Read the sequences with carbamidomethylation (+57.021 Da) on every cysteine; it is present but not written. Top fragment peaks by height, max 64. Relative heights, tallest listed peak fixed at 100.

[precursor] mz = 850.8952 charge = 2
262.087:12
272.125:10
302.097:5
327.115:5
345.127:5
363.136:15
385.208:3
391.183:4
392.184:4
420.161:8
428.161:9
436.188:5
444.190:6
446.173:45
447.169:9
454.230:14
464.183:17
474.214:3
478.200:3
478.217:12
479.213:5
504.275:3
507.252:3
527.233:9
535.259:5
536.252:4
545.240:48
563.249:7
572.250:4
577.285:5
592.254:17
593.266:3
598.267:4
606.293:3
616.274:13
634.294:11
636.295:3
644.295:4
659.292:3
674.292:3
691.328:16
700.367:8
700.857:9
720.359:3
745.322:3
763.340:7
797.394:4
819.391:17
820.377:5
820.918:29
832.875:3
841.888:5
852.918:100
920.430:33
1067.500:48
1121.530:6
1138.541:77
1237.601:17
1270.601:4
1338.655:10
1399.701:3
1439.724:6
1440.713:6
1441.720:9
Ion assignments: y3 391.183; y4 478.217; y5 592.254; y6 691.328; y7 819.391; y8 920.430; y9 1067.500; y10 1138.541; y11 1237.601; y12 1338.655; y13 1439.724; y13^2+ 720.359; b2 262.087; b3 363.136; b4 464.183; b5 563.249; b6 634.294; y6-17 674.292; y10-17 1121.530; b3-18 345.127; b4-18 446.173; b5-18 545.240; b6-18 616.274; b7-18 763.340; a4 436.188; a5 535.259; a6 606.293; parent-18^2+ 841.888
Call: TCTTVAFTQVNSEDK
Estimated probability: 99%
Also possible: n/a
Chemical formula: C70H113N19O28S | Calculated mass: 1699.7723 Da | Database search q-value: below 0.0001

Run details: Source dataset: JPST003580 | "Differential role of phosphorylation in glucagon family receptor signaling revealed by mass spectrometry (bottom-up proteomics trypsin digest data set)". This sample is of Homo sapiens origin. The sample: strain: FreeStyle 293-F; material: cells; treatment: vehicle (DMSO); time: 10 min. Protease for the digest: trypsin.